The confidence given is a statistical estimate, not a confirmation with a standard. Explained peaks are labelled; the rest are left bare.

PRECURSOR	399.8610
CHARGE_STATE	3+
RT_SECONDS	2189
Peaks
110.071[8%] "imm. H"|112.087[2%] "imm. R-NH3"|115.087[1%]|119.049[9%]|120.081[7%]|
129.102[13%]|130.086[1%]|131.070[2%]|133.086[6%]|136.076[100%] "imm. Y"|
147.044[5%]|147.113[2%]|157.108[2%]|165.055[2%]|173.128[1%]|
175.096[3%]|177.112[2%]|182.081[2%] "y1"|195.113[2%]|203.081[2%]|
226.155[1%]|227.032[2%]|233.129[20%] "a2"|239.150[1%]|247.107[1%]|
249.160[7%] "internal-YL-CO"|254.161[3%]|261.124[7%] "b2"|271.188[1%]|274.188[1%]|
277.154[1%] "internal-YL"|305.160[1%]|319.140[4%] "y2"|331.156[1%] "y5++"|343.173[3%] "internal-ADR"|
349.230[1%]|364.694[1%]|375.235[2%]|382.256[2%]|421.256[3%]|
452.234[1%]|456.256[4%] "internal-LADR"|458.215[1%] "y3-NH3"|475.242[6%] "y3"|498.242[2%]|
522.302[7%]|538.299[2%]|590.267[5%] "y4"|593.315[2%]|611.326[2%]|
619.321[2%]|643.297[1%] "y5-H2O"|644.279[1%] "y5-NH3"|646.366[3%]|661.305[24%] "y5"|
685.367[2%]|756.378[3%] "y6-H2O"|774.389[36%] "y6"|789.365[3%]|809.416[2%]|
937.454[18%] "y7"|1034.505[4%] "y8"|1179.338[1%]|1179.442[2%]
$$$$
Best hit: YPYLADRHY [high, 99%]
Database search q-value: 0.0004; From protein: RNA-binding protein 7 (RBM7, Q9Y580); Species: Homo sapiens; Precursor neutral mass: 1196.561 Da; Order not shown by the fragments: none
Probably co-isolated: RPKEYTVRF, charge 3, m/z 399.22; its peaks: 254.161 -> b2, 382.256 -> b3, 421.256 -> y3, 522.302 -> y4, 685.367 -> y5

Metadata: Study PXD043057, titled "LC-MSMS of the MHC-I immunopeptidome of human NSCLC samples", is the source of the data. Derived from Homo sapiens. Sample conditions: material: lung tumor tissue; clinical group: non-small cell lung carcinoma; extract: MHC class I immunoprecipitation (W6/32), eluted peptides. A protease was not used on the sample before the peptides were measured. Run on orbitrap.